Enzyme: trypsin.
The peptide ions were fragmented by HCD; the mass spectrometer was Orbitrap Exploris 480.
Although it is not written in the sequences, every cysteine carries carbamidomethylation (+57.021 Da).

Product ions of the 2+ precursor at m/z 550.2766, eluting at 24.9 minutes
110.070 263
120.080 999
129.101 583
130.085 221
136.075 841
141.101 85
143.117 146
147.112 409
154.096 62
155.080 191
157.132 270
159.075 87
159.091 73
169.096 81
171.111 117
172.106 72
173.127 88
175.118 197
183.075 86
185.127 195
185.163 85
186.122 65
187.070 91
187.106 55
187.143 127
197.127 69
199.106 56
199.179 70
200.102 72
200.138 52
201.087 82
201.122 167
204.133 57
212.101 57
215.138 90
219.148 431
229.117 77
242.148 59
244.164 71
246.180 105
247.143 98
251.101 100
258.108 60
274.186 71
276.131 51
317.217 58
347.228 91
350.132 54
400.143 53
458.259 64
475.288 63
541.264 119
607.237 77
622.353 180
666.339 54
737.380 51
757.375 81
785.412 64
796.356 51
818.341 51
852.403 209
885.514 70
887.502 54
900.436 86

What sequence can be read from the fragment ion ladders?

For precursor m/z 550.2766 and charge 2+: neutral mass 1098.539 Da.

The y series goes from the C-terminus, and its starting value is water plus a proton (19.018):
y1 147.112: +128.094 = K
y2 246.180: +99.068 = V
y3 347.228: +101.048 = T
y4 475.288: +128.060 = Q
y5 622.353: +147.065 = F
y6 785.412: +163.059 = Y
y7 900.436: +115.024 = D
From the last y ion to the intact peptide (MH+): 199.11 = possibly A + Q (order not shown)

So far the sequence reads <199.11>DYFQTVK, with masses in place of the unread parts.

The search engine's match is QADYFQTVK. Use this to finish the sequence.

199.11: QA, 199.096 by calculation
Whole peptide: calculated 1098.535 Da, measured 1098.539.

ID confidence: firm, 99%
Fragment annotation:
- immonium F, 120.080
- immonium Y, 136.075
- y1-H2O, 129.101
- y1, 147.112
- y1-NH3, 130.085
- y5, 622.353
- precursor-H2O^2+, 541.264
- y2, 246.180
- y3, 347.228
- y7, 900.436
- b2-NH3, 183.075
- a2, 172.106
- b2, 200.102
- y6, 785.412
- y4-NH3, 458.259
- y4, 475.288
- ADY internal, 350.132